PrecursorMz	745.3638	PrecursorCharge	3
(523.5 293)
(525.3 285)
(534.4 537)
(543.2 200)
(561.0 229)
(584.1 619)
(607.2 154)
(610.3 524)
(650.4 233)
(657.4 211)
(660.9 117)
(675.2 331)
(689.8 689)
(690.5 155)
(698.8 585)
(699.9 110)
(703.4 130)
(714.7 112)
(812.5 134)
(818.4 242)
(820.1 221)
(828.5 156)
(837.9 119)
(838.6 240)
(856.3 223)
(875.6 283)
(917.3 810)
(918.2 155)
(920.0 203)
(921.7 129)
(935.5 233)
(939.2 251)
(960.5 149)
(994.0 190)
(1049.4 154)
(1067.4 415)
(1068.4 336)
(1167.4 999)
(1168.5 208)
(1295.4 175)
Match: FAQTLEKVC(+47.98)VQTVESGAM(+15.99)TK
Confidence in the match: fairly high, 85%
Molecular formula: C93H156N24O35S2
Calculated monoisotopic mass: 2233.0606 Da
Error: +4.0 ppm
Share of listed intensity explained: 66%
From protein: Isocitrate dehydrogenase [NADP], mitochondrial (Idh2, P54071)
Location: 394-413
Species: Mus musculus
Measured neutral mass: 2233.070 Da
Stretches of unproven order: F1-L5, E6-K7, C9-V10, V13-E14, G16-M18, T19-K20
Fragment matches:
(523.5 293) [unassigned]
(525.3 285) [y10-H2O²⁺]
(534.4 537) [y10²⁺]
(543.2 200) [b5-H2O]
(561.0 229) [b5]
(584.1 619) [b10²⁺ or y11²⁺]
(607.2 154) [unassigned]
(610.3 524) [y6]
(650.4 233) [unassigned]
(657.4 211) [unassigned]
(660.9 117) [unassigned]
(675.2 331) [unassigned]
(689.8 689) [b12-H2O²⁺]
(690.5 155) [unassigned]
(698.8 585) [b12²⁺]
(699.9 110) [unassigned]
(703.4 130) [unassigned]
(714.7 112) [unassigned]
(812.5 134) [unassigned]
(818.4 242) [b7]
(820.1 221) [unassigned]
(828.5 156) [unassigned]
(837.9 119) [unassigned]
(838.6 240) [unassigned]
(856.3 223) [b15²⁺]
(875.6 283) [unassigned]
(917.3 810) [b8]
(918.2 155) [b8 iso1]
(920.0 203) [unassigned]
(921.7 129) [unassigned]
(935.5 233) [y17-H2O²⁺]
(939.2 251) [y9]
(960.5 149) [unassigned]
(994.0 190) [b18²⁺]
(1049.4 154) [unassigned]
(1067.4 415) [y10]
(1068.4 336) [unassigned]
(1167.4 999) [b10]
(1168.5 208) [b10 iso1]
(1295.4 175) [b11]

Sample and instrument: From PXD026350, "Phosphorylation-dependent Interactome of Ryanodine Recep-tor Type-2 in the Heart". Biological source: Mus musculus. The study maps proteins that bind the cardiac ryanodine receptor RyR2 in mouse ventricles and asks how phosphorylation at serine 2814 changes these interactions. Wild-type ventricular lysates were pulled down with anti-RyR2 antibody, IgG isotype control or beads only. Parallel anti-RyR2 pull-downs were done from wild-type, S2814A (non-phosphorylatable) and S2814D (phosphomimetic) knock-in mice. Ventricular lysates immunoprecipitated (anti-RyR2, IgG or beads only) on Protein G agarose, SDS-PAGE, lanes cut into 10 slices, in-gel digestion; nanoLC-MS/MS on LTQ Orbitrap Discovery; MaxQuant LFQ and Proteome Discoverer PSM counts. Recorded for this sample: material: heart ventricle lysate. Digestion protease: trypsin. Spectra were acquired by CID fragmentation; the instrument was LTQ Orbitrap Discovery. Fragments were measured at unit resolution, so match them within 0.5 m/z.